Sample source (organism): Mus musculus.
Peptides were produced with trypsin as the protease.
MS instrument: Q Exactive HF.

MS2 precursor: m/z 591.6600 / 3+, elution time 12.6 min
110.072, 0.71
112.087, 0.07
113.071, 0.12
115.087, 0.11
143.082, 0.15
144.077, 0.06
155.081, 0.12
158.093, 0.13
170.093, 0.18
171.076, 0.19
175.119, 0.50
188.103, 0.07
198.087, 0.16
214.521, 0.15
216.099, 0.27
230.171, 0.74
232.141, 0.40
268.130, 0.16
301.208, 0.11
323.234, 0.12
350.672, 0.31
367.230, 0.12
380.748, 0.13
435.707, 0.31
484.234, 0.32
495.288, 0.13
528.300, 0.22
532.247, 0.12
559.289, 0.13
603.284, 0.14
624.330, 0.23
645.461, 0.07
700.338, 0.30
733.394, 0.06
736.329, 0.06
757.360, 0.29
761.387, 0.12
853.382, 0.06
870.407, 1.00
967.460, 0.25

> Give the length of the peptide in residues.
Number of residues: 10.

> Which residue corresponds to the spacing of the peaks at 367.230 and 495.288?
The gap amounts to 128.058; the matching residue is glutamine (Q) at residue mass 128.059.

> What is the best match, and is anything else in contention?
{"(+229.16)-HQEHHDDIK(+229.16)R": 0.99}

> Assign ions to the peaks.
230.17 [whole tag]; 110.07 [immonium H]; 175.12 [y1]; 624.33 [b3]; 158.09 [y1-NH3]; 380.75 [y4 2+]; 495.29 [b2]; 367.23 [b1]; 761.39 [b4]; 323.23 [y3 2+]; 645.46 [y3]; 112.09 [immonium R-NH3]; 733.39 [a4]

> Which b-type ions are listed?
b1, b2, b3 and b4.

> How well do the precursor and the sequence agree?
Calculation gives m/z 591.6567, hence an error of +5.5 ppm.

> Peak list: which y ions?
y1, y3 and y4.

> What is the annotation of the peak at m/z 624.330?
The signal at m/z 624.330 corresponds to b3, namely the first 3 residues (HQE), charge 1+.